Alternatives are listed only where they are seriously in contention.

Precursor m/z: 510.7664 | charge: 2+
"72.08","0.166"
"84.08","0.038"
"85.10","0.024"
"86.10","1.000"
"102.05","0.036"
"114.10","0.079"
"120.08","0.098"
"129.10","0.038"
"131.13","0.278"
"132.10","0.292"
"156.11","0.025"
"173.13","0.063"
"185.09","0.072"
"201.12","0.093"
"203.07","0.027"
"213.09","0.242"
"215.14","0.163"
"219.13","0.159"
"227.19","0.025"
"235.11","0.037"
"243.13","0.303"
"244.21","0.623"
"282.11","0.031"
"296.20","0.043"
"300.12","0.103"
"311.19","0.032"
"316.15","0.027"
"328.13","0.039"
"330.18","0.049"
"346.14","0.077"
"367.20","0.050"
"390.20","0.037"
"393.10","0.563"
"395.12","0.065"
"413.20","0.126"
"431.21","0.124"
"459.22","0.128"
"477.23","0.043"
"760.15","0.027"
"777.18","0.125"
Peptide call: IEFSIPDSL
Match confidence: 99%
Next best: none in contention
PTMs: none | Monoisotopic mass: 1019.5175 Da | Intensity explained: 56% | Bonds covered: 6 of 8 | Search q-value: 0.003 | From protein: Adenylate kinase 2, mitochondrial (AK2, P54819) | Observed mass: 1019.518 Da | Stretches of unproven order: I1-E2, P6-D7
Interpreted peaks:
86.10  imm(L/I)
243.13  b2
132.10  y1
213.09  internal-PD
215.14  a2
219.13  y2
459.22  b4-H2O
413.20  y4-H2O
431.21  y4
300.12  internal-PDS
120.08  imm(F)
201.12  y2-H2O
185.09  internal-PD-CO
477.23  b4
390.20  b3
235.11  internal-FS
102.05  imm(E)
282.11  internal-PDS-H2O
203.07  internal-DS
316.15  y3-H2O

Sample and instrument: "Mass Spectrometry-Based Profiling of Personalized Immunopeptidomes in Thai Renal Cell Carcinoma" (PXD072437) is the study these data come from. The sample material stems from Homo sapiens. Tissue pulverised and lysed; HLA class I complexes immunopurified with W6/32 antibody on Protein G; peptides eluted in 10% acetic acid; offline RP-HPLC into 11 pooled fractions; nano LC-MS/MS on Q Exactive, label-free. Experimental condition: material: kidney tumour tissue; clinical group: renal cell carcinoma; extract: HLA class I immunopeptides (W6/32 immunoprecipitation); fraction: 8. No protease was used to prepare these peptides. The measurements were made on Q Exactive HF.